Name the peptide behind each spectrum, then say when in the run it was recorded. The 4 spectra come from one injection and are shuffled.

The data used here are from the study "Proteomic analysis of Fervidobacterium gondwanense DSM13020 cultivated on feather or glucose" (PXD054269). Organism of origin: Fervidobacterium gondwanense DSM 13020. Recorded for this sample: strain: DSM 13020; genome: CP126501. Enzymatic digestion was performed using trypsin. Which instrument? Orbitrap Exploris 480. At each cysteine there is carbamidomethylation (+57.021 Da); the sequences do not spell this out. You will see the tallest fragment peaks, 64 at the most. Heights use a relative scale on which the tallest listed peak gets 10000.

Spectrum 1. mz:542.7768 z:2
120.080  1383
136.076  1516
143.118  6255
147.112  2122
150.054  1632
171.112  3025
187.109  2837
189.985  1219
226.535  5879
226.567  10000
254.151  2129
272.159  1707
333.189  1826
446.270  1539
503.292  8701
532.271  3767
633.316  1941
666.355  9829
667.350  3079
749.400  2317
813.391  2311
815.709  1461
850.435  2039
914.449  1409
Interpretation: GLTM(+15.99)YGITGR
Assignment confidence: confident
Ions assigned:
120.080  1383 = ?
136.076  1516 = imm(Y)
143.118  6255 = a2
147.112  2122 = ?
150.054  1632 = ?
171.112  3025 = b2
187.109  2837 = ?
189.985  1219 = ?
226.535  5879 = ?
226.567  10000 = ?
254.151  2129 = b3-H2O
272.159  1707 = b3
333.189  1826 = y3
446.270  1539 = y4
503.292  8701 = y5
532.271  3767 = ?
633.316  1941 = ?
666.355  9829 = y6
667.350  3079 = ?
749.400  2317 = ?
813.391  2311 = y7
815.709  1461 = ?
850.435  2039 = y8-CH4SO
914.449  1409 = ?
Recorded at 41.3 min

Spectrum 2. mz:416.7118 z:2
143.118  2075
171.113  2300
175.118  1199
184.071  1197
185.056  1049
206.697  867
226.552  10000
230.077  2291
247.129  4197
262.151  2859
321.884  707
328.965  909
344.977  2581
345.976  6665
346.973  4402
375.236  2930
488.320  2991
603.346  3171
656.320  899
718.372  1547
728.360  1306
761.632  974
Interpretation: NDDLISR
Assignment confidence: confident
Ions assigned:
143.118  2075 = ?
171.113  2300 = ?
175.118  1199 = y1
184.071  1197 = ?
185.056  1049 = ?
206.697  867 = ?
226.552  10000 = ?
230.077  2291 = b2
247.129  4197 = ?
262.151  2859 = y2
321.884  707 = ?
328.965  909 = ?
344.977  2581 = ?
345.976  6665 = ?
346.973  4402 = ?
375.236  2930 = y3
488.320  2991 = y4
603.346  3171 = y5
656.320  899 = ?
718.372  1547 = y6
728.360  1306 = ?
761.632  974 = ?
Recorded at 24.4 min

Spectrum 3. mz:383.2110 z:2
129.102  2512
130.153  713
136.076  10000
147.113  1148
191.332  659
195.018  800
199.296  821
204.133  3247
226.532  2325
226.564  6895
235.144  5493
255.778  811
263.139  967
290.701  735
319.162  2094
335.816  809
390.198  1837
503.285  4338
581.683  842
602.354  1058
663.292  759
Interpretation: YVIADGK
Assignment confidence: confident
Ions assigned:
129.102  2512 = y1-H2O
130.153  713 = ?
136.076  10000 = imm(Y)
147.113  1148 = y1
191.332  659 = ?
195.018  800 = ?
199.296  821 = ?
204.133  3247 = y2
226.532  2325 = ?
226.564  6895 = ?
235.144  5493 = a2
255.778  811 = ?
263.139  967 = b2
290.701  735 = ?
319.162  2094 = y3
335.816  809 = ?
390.198  1837 = y4
503.285  4338 = y5
581.683  842 = ?
602.354  1058 = y6
663.292  759 = ?
Recorded at 22.0 min

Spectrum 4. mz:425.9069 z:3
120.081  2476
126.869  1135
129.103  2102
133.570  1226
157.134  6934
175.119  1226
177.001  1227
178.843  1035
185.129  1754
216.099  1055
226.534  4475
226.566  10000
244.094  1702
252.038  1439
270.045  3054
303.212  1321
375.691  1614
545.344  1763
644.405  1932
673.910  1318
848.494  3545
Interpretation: ALNEGFVEIKR
Assignment confidence: confident
Ions assigned:
120.081  2476 = imm(F)
126.869  1135 = ?
129.103  2102 = ?
133.570  1226 = ?
157.134  6934 = a2
175.119  1226 = y1
177.001  1227 = ?
178.843  1035 = ?
185.129  1754 = b2
216.099  1055 = internal NE-CO
226.534  4475 = ?
226.566  10000 = ?
244.094  1702 = internal NE
252.038  1439 = ?
270.045  3054 = ?
303.212  1321 = y2
375.691  1614 = ?
545.344  1763 = y4
644.405  1932 = y5
673.910  1318 = ?
848.494  3545 = y7
Recorded at 41.2 min